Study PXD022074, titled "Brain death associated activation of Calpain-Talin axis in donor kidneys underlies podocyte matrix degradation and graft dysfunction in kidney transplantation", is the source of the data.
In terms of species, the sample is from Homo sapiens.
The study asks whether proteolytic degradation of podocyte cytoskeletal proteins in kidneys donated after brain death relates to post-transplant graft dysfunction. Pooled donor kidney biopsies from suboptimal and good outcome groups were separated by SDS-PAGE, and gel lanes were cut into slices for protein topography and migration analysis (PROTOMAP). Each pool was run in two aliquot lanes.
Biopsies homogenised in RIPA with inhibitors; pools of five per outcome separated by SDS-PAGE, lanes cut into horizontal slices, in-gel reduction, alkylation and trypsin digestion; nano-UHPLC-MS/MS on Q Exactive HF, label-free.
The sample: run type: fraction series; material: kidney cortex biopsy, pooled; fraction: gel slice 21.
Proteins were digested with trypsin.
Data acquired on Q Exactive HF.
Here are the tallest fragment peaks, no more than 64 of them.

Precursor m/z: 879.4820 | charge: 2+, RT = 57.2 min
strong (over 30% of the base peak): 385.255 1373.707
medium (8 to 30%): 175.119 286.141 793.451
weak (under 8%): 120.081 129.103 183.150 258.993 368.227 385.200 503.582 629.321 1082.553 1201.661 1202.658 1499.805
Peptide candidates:
1. GDLLFLTNRVEDPIR (strong, 90%)
Modified residues: none | Molecular formula: C78H128N22O24 | Theoretical neutral mass: 1756.9472 Da | Error: +1.3 ppm | Cleavages seen: 5 of 14 | Organism: Homo sapiens
Explained peaks:
| m/z | ion |
|---|---|
| 175.119 | y1 |
| 385.255 | y3 |
| 629.321 | y5 |
| 793.451 | y13(2+) |
| 286.141 | b3 |
| 1373.707 | b12 |
| 368.227 | y3-NH3 |
| 1082.553 | y9-NH3 |
| 120.081 | F immonium |